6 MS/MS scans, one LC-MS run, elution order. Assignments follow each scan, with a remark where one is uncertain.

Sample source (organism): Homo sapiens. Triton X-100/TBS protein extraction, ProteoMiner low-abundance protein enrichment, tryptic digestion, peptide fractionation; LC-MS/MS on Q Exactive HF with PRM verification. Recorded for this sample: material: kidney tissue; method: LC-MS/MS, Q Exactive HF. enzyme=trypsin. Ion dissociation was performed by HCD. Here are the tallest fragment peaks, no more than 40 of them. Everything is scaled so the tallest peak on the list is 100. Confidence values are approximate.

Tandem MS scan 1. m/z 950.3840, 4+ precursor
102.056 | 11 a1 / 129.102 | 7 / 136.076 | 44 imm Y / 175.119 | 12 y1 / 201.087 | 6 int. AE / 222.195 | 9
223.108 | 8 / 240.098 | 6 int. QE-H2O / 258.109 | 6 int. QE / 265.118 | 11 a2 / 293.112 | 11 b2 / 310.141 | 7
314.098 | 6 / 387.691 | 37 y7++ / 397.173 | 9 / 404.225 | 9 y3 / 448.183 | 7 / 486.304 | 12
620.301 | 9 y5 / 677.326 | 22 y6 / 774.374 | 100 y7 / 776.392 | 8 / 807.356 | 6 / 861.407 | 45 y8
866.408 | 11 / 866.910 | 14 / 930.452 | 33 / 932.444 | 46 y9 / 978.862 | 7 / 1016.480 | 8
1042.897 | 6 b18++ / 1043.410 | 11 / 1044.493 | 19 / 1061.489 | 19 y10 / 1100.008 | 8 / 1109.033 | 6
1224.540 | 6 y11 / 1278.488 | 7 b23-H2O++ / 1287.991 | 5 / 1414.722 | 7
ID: EYGSQEGKHDYDDSSEEQSAEDSYEASPGSETQR at M+1
Est. probability: 0.90
Theoretical neutral mass: 3796.5005 Da
Bond coverage: 11 of 33

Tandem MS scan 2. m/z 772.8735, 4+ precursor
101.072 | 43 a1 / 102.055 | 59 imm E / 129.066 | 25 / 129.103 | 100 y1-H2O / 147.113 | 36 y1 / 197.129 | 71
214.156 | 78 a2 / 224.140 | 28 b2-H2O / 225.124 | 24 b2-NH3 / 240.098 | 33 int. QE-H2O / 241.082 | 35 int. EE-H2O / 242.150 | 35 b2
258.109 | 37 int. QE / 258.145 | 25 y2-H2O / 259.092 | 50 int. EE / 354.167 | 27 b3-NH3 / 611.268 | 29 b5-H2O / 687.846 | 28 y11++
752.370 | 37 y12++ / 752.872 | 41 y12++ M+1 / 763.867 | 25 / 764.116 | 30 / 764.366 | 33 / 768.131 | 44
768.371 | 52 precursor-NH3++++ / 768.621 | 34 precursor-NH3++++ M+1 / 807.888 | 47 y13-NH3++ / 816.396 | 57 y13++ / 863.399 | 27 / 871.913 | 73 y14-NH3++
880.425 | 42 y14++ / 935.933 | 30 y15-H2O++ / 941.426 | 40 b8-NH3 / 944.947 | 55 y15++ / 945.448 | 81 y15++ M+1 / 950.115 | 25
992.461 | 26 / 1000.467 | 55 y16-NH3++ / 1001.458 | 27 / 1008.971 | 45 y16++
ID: QLEEEKNSLQEQQEEEEEARKNLEK at M+1
Est. probability: 0.90
Theoretical neutral mass: 3086.4640 Da
Bond coverage: 8 of 24

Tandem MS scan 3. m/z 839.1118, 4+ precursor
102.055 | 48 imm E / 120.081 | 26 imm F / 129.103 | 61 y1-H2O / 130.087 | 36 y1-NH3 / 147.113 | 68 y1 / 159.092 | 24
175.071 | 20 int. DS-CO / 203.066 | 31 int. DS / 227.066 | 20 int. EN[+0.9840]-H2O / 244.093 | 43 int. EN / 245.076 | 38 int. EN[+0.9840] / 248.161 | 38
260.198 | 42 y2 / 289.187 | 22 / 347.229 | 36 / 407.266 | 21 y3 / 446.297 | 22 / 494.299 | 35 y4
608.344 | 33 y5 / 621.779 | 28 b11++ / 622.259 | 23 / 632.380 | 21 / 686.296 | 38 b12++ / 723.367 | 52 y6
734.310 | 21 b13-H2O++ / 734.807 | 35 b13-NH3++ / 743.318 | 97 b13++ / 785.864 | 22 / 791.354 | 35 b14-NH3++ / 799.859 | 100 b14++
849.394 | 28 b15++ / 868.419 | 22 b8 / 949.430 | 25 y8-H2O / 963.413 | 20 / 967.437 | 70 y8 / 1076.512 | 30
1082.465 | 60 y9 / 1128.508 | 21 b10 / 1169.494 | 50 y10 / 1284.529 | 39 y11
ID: SKEGHSLEMENENLVEN[+0.9840]GADSDEDDNSFLK
Est. probability: 0.98
Theoretical neutral mass: 3352.4161 Da
Bond coverage: 17 of 29

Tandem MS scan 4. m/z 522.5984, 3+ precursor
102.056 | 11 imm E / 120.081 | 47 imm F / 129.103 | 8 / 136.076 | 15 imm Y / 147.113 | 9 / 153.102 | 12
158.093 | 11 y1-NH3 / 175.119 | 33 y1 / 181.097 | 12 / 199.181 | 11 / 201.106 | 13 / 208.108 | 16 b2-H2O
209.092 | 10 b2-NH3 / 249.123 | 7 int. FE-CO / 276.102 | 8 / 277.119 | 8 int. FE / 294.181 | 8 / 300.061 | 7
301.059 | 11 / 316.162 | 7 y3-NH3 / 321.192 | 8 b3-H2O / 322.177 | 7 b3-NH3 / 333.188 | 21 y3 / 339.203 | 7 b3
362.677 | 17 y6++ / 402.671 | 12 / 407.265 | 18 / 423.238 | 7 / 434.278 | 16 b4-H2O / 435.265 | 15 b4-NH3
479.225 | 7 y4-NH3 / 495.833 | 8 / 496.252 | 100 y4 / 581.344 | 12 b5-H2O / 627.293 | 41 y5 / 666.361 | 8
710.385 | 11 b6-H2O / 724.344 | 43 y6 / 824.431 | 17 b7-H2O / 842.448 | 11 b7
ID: QPIIFENPMYSAR
Est. probability: 0.99
Theoretical neutral mass: 1564.7708 Da
Bond coverage: 6 of 12

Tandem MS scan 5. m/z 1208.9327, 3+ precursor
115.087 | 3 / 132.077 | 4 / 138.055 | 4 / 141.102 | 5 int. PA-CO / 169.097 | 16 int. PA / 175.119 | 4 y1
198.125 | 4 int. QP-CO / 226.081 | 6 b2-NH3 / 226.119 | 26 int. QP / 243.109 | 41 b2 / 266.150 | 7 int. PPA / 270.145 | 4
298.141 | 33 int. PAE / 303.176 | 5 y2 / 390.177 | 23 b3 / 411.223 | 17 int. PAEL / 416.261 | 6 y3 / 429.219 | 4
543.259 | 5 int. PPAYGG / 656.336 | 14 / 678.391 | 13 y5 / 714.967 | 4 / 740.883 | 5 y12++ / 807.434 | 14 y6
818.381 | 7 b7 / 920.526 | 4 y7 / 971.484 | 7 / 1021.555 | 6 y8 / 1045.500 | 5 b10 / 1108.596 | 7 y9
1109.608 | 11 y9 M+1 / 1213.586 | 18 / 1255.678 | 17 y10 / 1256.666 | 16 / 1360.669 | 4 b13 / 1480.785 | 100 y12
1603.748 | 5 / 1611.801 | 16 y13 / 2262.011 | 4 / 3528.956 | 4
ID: NQFPPAYGGISEVNQPAELMPQFSTIEYVIQR at M+1
Est. probability: 0.70
Alternative assignments: NQFPPAYGGISEVN[+0.9840]QPAELMPQFSTIEYVIQR (prob. 0.10); NQFPPAYGGISEVNQ[+0.9840]PAELMPQFSTIEYVIQR (prob. 0.10)

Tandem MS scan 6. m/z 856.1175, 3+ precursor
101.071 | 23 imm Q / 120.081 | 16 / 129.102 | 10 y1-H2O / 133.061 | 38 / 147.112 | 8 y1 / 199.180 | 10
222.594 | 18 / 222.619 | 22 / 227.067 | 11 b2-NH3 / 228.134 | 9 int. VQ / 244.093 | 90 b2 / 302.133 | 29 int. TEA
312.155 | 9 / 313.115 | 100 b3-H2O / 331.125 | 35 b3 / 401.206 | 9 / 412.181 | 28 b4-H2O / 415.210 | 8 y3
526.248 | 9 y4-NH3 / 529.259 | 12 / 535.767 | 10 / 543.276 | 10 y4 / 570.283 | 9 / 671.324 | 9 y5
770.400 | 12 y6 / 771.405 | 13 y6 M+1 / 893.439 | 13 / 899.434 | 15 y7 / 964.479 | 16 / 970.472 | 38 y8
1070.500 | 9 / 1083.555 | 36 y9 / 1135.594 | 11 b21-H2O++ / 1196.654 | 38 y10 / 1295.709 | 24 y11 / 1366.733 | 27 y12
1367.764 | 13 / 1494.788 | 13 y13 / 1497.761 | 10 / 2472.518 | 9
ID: DQSVQVTEAIQAVLLAEVQQHMK at M+1
Est. probability: 0.90
Theoretical neutral mass: 2564.3268 Da
Bond coverage: 14 of 22